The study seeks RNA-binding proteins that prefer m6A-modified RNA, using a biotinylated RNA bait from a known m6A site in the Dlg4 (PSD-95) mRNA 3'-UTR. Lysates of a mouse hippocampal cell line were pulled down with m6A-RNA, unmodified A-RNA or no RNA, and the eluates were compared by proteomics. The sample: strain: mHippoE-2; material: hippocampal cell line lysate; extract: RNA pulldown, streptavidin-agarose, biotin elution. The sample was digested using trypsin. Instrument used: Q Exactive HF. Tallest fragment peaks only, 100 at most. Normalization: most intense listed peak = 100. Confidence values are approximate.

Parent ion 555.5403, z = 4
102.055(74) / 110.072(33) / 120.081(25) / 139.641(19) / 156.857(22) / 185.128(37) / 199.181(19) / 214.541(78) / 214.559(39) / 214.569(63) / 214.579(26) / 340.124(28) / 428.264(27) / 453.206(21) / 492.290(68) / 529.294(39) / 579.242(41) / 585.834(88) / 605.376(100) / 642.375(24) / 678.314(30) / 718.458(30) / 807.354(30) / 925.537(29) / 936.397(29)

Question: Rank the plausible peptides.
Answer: KM(ox)ESSVEELISDHLLAVFR
Chance of being right: 99%

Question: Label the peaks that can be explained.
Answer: immonium E at 102.055 | immonium H at 110.072 | immonium F at 120.081 | int. LA at 185.128 | int. SDH at 340.124 | y_7^2+ at 428.264 | int. ISDH at 453.206 | y_4 at 492.290 | y_9^2+ at 529.294 | b_5 at 579.242 | y_10^2+ at 585.834 | y_5 at 605.376 | y_11^2+ at 642.375 | b_6 at 678.314 | y_6 at 718.458 | b_7 at 807.354 | b_8 at 936.397